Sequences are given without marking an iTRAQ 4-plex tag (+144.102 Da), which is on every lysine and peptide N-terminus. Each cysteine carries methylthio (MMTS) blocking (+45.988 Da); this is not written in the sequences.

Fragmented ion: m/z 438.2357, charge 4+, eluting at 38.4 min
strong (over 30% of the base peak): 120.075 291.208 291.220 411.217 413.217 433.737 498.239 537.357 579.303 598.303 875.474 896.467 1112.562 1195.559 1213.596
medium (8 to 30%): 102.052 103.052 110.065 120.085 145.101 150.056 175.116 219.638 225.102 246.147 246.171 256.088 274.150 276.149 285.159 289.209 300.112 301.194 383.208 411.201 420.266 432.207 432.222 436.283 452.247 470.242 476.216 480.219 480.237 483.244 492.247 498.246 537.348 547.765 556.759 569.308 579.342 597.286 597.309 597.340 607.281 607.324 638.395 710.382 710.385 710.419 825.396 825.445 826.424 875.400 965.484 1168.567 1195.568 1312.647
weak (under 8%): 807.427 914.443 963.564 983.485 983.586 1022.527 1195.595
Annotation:
mz,ion
896.467,b7
291.220,y1
579.303,b4-H2O
1213.596,b10
413.217,b6++
433.737,prec-H2O++++
411.217,b2
965.484,b8-H2O
483.244,b8-H2O++
597.309,b4
1195.568,b10-H2O
492.247,b8++
274.150,b1
547.765,b9-H2O++
480.237,b3-H2O
638.395,y4
1312.647,b11
383.208,a2
470.242,a3
710.385,b5
537.348,y3
498.246,b3
807.427,b6-H2O
983.485,b8
1022.527,y8-H2O
Proposed sequence: EHSVIDASETVFK
Certainty: 99%
Alternatives: none in contention
Modified residues: only the fixed ones; Elemental formula: C72[13C]6H124N18[15N]2O25; Calculated monoisotopic mass: 1748.9188 Da; Share of listed intensity explained: 38%; Cleavages seen: 12 of 12; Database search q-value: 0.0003; Observed mass: 1748.914 Da; Order not fixed by the main ion series: none

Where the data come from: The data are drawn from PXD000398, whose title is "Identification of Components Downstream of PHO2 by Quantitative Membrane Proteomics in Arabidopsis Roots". Derived from Arabidopsis thaliana. Digestion enzyme: trypsin. The data come from TripleTOF 5600.